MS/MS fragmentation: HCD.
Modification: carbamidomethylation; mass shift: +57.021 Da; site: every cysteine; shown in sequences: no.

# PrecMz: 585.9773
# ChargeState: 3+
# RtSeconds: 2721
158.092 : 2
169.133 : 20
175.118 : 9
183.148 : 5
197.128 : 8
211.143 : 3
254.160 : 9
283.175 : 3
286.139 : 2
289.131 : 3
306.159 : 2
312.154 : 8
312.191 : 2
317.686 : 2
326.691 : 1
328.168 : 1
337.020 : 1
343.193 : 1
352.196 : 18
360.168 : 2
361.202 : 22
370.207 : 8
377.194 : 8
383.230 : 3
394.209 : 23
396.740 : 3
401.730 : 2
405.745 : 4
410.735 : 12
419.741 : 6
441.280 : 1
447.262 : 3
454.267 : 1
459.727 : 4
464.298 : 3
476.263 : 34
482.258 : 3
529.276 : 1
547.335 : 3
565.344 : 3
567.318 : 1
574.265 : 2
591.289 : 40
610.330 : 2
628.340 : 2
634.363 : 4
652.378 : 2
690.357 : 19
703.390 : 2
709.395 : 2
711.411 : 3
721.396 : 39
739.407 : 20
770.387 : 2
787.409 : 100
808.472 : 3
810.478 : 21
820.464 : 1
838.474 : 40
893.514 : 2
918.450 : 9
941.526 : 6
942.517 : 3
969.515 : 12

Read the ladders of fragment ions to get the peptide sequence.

The neutral mass calculated from the precursor m/z 585.9773 and charge 3+ is 1754.910 Da.

For the y series, read from the C-terminus and start from water plus a proton (19.018):
y1 175.118: +156.100 = R
y2 306.159: +131.041 = M
y3 377.194: +71.035 = A
y4 476.263: +99.069 = V
y5 591.289: +115.026 = D
y6 690.357: +99.068 = V
y7 787.409: +97.052 = P
y8 918.450: +131.041 = M
Final y -> MH+: 837.47 = a gap, not read here

The b-ion series, read from the N-terminus, with a start of 1.007 (one proton):
b2 254.160: +253.153 = a mass that would fit P + R
b4 464.298: +210.138 = a mass that would fit L/I + P
b5 565.344: +101.046 = T
b6 652.378: +87.034 = S
b7 739.407: +87.029 = S
b8 838.474: +99.067 = V
b9 969.515: +131.041 = M

These steps get as far as (253.153 Da)(210.138 Da)TSSVMPVDVAMR, leaving the gaps open.

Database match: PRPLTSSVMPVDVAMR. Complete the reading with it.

Gap 253.153 -> PR (253.154)
Gap 210.138 -> PL (210.137)
The whole peptide comes to 1754.917 Da, against 1754.910 measured.

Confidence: confident, 99%
Peak labels: y1-NH3 (158.092), int PV-CO (169.133), y1 (175.118), int PL-CO (183.148), int PV (197.128), int PL (211.143), b2 (254.160), b5(2+) (283.175), int DVA (286.139), y2-NH3 (289.131), y2 (306.159), int PVD (312.154), int PLT (312.191), b6-H2O(2+) (317.686), b6(2+) (326.691), int VMP (328.168), y3-NH3 (360.168), b7-H2O(2+) (361.202), b7(2+) (370.207), y3 (377.194), y7(2+) (394.209), b8-H2O(2+) (410.735), b8(2+) (419.741), y8(2+) (459.727), b4 (464.298), y4 (476.263), int PVDVA (482.258), b5-H2O (547.335), b5 (565.344), y5-NH3 (574.265), y5 (591.289), b6-H2O (634.363), b6 (652.378), y6 (690.357), a7 (711.411), b7-H2O (721.396), b7 (739.407), y7-NH3 (770.387), y7 (787.409), a8 (810.478), b8-H2O (820.464), b8 (838.474), y8 (918.450), a9 (941.526), b9 (969.515)